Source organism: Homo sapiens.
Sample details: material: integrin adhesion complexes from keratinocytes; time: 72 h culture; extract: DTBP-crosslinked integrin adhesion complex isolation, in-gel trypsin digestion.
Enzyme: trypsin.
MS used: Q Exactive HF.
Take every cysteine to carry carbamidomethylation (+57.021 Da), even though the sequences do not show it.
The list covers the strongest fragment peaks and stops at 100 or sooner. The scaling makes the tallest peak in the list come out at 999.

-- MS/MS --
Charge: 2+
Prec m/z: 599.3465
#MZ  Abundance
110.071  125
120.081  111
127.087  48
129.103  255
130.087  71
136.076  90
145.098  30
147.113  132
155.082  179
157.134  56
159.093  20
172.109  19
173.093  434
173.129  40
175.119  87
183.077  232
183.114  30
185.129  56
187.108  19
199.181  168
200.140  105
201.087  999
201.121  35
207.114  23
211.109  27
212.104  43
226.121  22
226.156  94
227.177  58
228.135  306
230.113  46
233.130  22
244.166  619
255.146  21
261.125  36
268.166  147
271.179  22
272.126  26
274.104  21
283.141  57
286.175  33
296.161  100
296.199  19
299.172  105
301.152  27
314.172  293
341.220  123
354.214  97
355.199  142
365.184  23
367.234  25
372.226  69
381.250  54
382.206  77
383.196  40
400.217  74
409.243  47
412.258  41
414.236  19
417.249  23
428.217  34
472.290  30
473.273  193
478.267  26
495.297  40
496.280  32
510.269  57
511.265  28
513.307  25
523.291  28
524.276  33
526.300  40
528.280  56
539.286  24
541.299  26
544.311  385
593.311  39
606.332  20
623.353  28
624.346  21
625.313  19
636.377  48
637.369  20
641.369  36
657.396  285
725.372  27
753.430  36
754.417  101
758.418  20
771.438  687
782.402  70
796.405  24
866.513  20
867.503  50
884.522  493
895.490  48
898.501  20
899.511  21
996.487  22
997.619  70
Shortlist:
1) EAIINLATQPK (0.99)
Modified residues: none
Molecular formula: C53H92N14O17
Theoretical neutral mass: 1196.6765 Da
Error: +1.6 ppm
Share of listed intensity explained: 76%
Backbone bonds with an ion: 9 of 10
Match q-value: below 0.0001
Organism: Homo sapiens
Order taken from the database: E1-A2
Annotation: b2 = 201.087; y7 = 771.438; y2 = 244.166; y8 = 884.522; a2 = 173.093; y5 = 544.311; int IN = 228.135; b3 = 314.172; y6 = 657.396; y1-18 = 129.103; b2-18 = 183.077; y4 = 473.273; int II-28 = 199.181; y3-17 = 355.199; y1 = 147.113; int IIN = 341.220; int NLA = 299.172; int IN-28 = 200.140; y7-17 = 754.417; b3-18 = 296.161; y3-18 = 354.214; y2-18 = 226.156; int NLAT = 400.217; y1-17 = 130.087; y3 = 372.226; int II = 227.177; int ATQ-18 = 283.141; int AI = 185.129; int AI-28 = 157.134; y8-17 = 867.503; b6-18 = 636.377; b4-18 = 409.243; int TQ = 230.113; int TQ-18 = 212.104; int AIIN = 412.258; y5-18 = 526.300; y7-18 = 753.430; a3 = 286.175; b5-17 = 524.276; b5-18 = 523.291; int ATQ = 301.152; b5 = 541.299; a5 = 513.307; int QP = 226.121; y8-18 = 866.513; int LATQ = 414.236